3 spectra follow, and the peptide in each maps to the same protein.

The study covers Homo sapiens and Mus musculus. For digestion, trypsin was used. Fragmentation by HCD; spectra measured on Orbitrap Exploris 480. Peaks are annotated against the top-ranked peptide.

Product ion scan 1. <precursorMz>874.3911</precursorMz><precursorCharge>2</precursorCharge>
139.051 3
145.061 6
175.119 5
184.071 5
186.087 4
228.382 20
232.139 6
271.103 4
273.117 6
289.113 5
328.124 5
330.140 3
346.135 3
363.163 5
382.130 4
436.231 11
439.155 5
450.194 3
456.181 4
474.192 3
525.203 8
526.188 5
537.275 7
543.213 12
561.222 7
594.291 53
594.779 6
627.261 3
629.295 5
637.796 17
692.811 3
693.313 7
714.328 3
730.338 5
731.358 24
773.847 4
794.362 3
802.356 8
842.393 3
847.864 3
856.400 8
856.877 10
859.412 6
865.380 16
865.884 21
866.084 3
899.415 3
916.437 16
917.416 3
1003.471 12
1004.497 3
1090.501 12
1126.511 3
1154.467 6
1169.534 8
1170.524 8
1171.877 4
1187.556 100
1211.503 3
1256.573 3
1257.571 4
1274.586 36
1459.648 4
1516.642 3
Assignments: {"145.061": "b2", "175.119": "y1", "184.071": "b3-H2O", "186.087": "internal GQ", "232.139": "y2", "271.103": "b4-H2O", "273.117": "internal SGQ", "289.113": "b4", "328.124": "b5-H2O", "330.140": "internal GSGQ", "346.135": "b5", "363.163": "internal GTGF", "436.231": "y4", "456.181": "b6-H2O", "474.192": "b6", "537.275": "y5", "543.213": "b7-H2O", "561.222": "b7", "594.291": "y6", "637.796": "y13 2+", "692.811": "y14-H2O 2+", "693.313": "y14-NH3 2+", "714.328": "y7-NH3", "730.338": "y15 2+", "731.358": "y7", "773.847": "y16 2+", "802.356": "y17 2+", "842.393": "y8-NH3", "859.412": "y8", "865.380": "prec-H2O 2+", "865.884": "prec-NH3 2+", "899.415": "y9-NH3", "916.437": "y9", "1003.471": "y10", "1090.501": "y11", "1154.467": "b13", "1169.534": "y12-H2O", "1170.524": "y12-NH3", "1187.556": "y12", "1211.503": "b14", "1256.573": "y13-H2O", "1257.571": "y13-NH3", "1274.586": "y13", "1459.648": "y15", "1516.642": "b17"}
Interpretation: GSGSGQSPSSGQHGTGFGR
Match probability: 0.99

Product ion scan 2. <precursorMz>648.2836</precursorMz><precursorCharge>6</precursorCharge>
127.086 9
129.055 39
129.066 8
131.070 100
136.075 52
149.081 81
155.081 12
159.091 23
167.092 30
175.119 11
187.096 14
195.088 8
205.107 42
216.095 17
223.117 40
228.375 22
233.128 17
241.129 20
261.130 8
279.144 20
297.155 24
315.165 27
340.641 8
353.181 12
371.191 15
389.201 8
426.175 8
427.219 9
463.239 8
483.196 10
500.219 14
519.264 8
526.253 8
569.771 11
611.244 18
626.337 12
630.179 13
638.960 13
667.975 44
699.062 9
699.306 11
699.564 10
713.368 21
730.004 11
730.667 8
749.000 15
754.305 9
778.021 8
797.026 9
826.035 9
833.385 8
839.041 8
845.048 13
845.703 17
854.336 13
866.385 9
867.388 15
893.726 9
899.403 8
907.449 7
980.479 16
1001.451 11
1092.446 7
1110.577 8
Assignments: {"136.075": "Imm-Y", "159.091": "Imm-W", "167.092": "a2", "175.119": "y1", "195.088": "b2", "233.128": "y4-NH3 2+", "315.165": "internal SGLG", "340.641": "b8-H2O 2+", "426.175": "b5", "483.196": "b6", "526.253": "y11 2+", "569.771": "y12 2+", "611.244": "b7", "626.337": "y6", "638.960": "y19 3+", "667.975": "y20 3+", "713.368": "y7", "730.004": "y21 3+", "749.000": "y22 3+", "778.021": "y23 3+", "797.026": "y24 3+", "826.035": "y25 3+", "833.385": "y8-NH3", "845.048": "y26 3+", "854.336": "b10-H2O", "899.403": "y27 3+", "907.449": "y9", "1001.451": "y20 2+", "1092.446": "b12"}
Interpretation: HGSGSGQSSSYGPYGSGSGWSSSRGPYESGSGHSSGLGHR
Match probability: 0.99

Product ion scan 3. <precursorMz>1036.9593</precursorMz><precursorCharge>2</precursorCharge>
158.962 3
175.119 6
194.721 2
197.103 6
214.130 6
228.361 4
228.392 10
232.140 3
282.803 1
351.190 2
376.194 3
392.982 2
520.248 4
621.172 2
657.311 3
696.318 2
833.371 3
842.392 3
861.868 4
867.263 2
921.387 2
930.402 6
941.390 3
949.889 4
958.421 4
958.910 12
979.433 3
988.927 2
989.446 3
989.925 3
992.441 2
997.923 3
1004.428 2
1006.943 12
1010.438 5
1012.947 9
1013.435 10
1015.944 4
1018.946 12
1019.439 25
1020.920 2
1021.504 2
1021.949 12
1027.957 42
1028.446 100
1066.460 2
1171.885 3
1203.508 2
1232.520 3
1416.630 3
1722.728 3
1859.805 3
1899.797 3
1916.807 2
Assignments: {"175.119": "y1", "197.103": "b2-NH3", "214.130": "b2", "232.140": "y2", "351.190": "b3", "376.194": "y4", "520.248": "y6", "657.311": "y7", "696.318": "b8", "833.371": "b9", "842.392": "y9", "861.868": "y19 2+", "921.387": "b20 2+", "930.402": "y20 2+", "941.390": "b21-NH3 2+", "949.889": "b21 2+", "979.433": "y10", "989.446": "b11-H2O", "1027.957": "prec-H2O 2+", "1028.446": "prec-NH3 2+", "1066.460": "y11", "1416.630": "b15", "1722.728": "y19", "1859.805": "y20"}
Interpretation: GRHGSGSGHSSSHGQHGSGSGR
Match probability: 0.99

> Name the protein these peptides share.
Hornerin (HRNR, Q86YZ3, Homo sapiens).